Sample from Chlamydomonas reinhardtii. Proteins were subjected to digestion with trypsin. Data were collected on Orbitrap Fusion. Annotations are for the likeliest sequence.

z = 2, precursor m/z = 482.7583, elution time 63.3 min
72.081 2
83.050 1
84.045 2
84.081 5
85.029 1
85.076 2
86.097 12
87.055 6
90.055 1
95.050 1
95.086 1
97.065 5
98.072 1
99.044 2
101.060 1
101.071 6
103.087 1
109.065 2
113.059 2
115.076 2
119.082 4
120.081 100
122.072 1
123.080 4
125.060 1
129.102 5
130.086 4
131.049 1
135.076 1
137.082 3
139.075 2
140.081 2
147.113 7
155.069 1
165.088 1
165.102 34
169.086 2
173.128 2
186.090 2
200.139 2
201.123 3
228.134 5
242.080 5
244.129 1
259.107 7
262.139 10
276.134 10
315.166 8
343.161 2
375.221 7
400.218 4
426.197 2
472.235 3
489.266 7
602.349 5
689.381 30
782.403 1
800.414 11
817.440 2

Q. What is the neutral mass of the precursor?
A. (m/z − 1.00728) × 2 = 963.502 Da.

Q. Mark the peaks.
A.
- y1, 147.113
- y2, 262.139
- y3, 375.221
- y4, 489.266
- y5, 602.349
- y6, 689.381
- y7, 817.440
- b2, 276.134
- y1-H2O, 129.102
- y1-NH3, 130.086
- y2-H2O, 244.129
- y4-NH3, 472.235
- y7-NH3, 800.414
- y7-H2O++, 400.218
- b2-NH3, 259.107
- SL-CO internal, 173.128
- LN-CO internal, 200.139
- SL internal, 201.123
- LN internal, 228.134
- SLN internal, 315.166
- NLD internal, 343.161
- immonium Q-NH3, 84.045
- immonium K-NH3, 84.081
- immonium L/I, 86.097
- immonium N, 87.055
- immonium Q, 101.071
- immonium F, 120.081

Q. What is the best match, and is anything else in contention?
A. {"FQSLNLDK": 0.99}

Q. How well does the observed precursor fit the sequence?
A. The m/z calculates to 482.7585, so the error is -0.5 ppm.